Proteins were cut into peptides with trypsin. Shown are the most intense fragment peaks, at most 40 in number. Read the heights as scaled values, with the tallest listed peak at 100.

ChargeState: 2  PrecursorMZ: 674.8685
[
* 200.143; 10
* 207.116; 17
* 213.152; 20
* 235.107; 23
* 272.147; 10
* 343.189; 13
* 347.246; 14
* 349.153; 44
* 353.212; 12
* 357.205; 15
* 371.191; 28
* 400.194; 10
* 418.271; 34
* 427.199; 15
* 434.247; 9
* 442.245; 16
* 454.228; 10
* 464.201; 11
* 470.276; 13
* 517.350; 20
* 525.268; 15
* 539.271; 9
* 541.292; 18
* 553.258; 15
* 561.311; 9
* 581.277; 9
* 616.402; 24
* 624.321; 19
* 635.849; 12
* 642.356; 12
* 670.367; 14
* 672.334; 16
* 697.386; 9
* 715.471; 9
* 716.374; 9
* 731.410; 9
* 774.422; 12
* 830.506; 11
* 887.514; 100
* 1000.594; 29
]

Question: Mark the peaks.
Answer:
ion	m/z
y4	418.271
y6	616.402
y7	715.471
y8	830.506
y9	887.514
y10	1000.594
b2	235.107
b3	349.153
a2	207.116
int. GDVV	371.191

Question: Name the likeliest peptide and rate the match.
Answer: YANIGDVVVATVK 99%

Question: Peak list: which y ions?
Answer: y4, y6, y7, y8, y9 and y10.

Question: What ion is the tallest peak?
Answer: The ion at m/z 887.514 is y9, corresponding to the last 9 residues (GDVVVATVK), charge 1+.

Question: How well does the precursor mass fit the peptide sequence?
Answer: We calculate m/z 674.8772, so the error is -12.9 ppm.